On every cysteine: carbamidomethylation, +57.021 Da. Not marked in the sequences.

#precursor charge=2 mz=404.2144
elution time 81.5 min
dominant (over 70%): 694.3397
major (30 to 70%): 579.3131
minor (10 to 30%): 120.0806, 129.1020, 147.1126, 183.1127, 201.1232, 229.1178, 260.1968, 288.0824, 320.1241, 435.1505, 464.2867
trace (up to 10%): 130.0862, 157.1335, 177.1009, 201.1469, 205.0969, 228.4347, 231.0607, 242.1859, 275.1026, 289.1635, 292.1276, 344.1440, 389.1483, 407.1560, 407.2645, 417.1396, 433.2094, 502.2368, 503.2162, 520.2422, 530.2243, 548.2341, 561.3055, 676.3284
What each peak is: {"147.1126": "y1 +K", "260.1968": "y2 +L", "407.2645": "y3 +F", "464.2867": "y4 +G", "579.3131": "y5 +D", "694.3397": "y6 +D", "229.1178": "b2 +LD", "344.1440": "b3 +D", "548.2341": "b5 +GF", "129.1020": "y1-H2O", "130.0862": "y1-NH3", "242.1859": "y2-H2O", "561.3055": "y5-H2O", "676.3284": "y6-H2O", "530.2243": "b5-H2O", "201.1232": "a2", "520.2422": "a5", "177.1009": "int. GF-CO", "205.0969": "int. GF", "231.0607": "int. DD", "288.0824": "int. DDG", "320.1241": "int. DGF", "433.2094": "int. DGFL", "435.1505": "int. DDGF", "120.0806": "immonium F"}
Sequence: LDDGFLK
Confidence in the match: near certain, 99%
PTMs: none | Explained intensity: 90% | Bond coverage: 6 of 6 | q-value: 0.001 | Peptide ends: one end was not made by the enzyme | Order not shown by the fragments: none

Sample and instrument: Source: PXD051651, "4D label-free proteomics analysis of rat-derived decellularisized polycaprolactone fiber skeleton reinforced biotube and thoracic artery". The sample was taken from Rattus norvegicus. Sample details: material: decellularized polycaprolactone fiber reinforced biotube. Digestion of the proteins employed trypsin. How were the spectra acquired? On Orbitrap Fusion, using HCD.